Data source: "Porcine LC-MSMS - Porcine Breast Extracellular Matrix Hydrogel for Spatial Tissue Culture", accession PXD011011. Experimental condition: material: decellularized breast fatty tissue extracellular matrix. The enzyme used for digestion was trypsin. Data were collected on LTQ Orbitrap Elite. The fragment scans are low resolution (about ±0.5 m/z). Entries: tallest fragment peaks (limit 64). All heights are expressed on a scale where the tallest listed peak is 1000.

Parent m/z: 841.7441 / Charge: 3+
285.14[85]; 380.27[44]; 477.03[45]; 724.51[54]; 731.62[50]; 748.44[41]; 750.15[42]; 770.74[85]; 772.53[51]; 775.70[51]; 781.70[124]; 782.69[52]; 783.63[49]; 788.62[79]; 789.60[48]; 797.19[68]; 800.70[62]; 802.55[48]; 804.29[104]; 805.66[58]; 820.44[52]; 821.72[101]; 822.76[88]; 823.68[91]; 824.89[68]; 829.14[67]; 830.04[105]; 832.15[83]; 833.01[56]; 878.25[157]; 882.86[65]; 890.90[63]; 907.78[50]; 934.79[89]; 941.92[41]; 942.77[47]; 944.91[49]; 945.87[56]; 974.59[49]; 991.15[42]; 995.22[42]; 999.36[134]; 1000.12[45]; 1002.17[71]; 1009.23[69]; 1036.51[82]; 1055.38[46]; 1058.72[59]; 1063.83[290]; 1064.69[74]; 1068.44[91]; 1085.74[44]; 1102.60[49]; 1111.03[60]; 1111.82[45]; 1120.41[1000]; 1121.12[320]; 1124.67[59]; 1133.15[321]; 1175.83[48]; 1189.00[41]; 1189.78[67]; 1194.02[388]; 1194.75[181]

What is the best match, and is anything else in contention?
HFLEELLTTQC[Carbamidomethyl]DRFSQEEIK 0.99

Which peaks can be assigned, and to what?
b2	285.14
b3-H2O	380.27
y12²⁺	770.74
y13²⁺	821.72
y14²⁺	878.25
y15²⁺	934.79
y16²⁺	999.36
y8	1036.51
y17²⁺	1063.83
b17²⁺	1068.44
y18²⁺	1120.41
y19²⁺	1194.02
b10-H2O	1194.75

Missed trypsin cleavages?
It contains 1, located after R13.

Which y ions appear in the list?
y8, y12, y13, y14, y15, y16, y17, y18 and y19.

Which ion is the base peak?
m/z 1120.41: y18²⁺, the last 18 residues (LEELLTTQCDRFSQEEIK), charge 2+.